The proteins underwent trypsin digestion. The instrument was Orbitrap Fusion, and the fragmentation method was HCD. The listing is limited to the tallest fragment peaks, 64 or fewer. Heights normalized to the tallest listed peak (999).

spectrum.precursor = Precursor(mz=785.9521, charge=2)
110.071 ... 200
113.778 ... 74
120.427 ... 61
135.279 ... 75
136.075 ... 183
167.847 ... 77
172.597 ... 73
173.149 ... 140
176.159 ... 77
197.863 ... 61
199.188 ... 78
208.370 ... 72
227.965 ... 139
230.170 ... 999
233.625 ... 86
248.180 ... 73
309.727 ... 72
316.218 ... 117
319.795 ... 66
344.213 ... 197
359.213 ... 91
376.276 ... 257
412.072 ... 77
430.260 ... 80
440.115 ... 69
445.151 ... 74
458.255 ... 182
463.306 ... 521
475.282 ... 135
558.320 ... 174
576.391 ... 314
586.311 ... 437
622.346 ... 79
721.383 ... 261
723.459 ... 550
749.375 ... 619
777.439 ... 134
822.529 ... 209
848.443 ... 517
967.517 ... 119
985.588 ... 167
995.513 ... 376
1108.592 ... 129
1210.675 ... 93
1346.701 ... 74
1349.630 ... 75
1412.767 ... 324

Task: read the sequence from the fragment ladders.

Precursor: m/z 785.9521; charge: 2+; neutral mass: 1569.890 Da.

Stepping through the y ions from the C-terminus, beginning from water plus a proton (19.018):
y1 376.276: +357.258 = K(+229.16)
y2 463.306: +87.030 = S
y3 576.391: +113.085 = L/I
y4 723.459: +147.068 = F
y5 822.529: +99.070 = V
y6 985.588: +163.059 = Y
From the last y ion up to MH+: 585.31 = a gap, left open

Reading from the N-terminal end, the b series starts at a proton (1.007):
b1 344.213: +343.206 = N with the terminal +229.16
b2 458.255: +114.042 = N
b3 586.311: +128.056 = Q
b4 749.375: +163.064 = Y
b5 848.443: +99.068 = V
b6 995.513: +147.070 = F
b7 1108.592: +113.079 = L/I
MH+ less water exceeds the last b ion by 444.29, corresponding to a gap that could be K(+229.16) + S

The spectrum matches (tmt)-NNQYVFISK(tmt), whose calculated mass is 1569.892 Da. Note that the steps do not separate L from I.

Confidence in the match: 0.99
Peak labels:
Y immonium 136.075
cleaved tag 230.170
a1 316.218
b1 344.213
y1 376.276
a2 430.260
b2 458.255
y2 463.306
a3 558.320
y3 576.391
b3 586.311
a4 721.383
y4 723.459
b4 749.375
parent-17(2+) 777.439
y5 822.529
b5 848.443
a6 967.517
y6 985.588
b6 995.513
b7 1108.592
y8-17 1210.675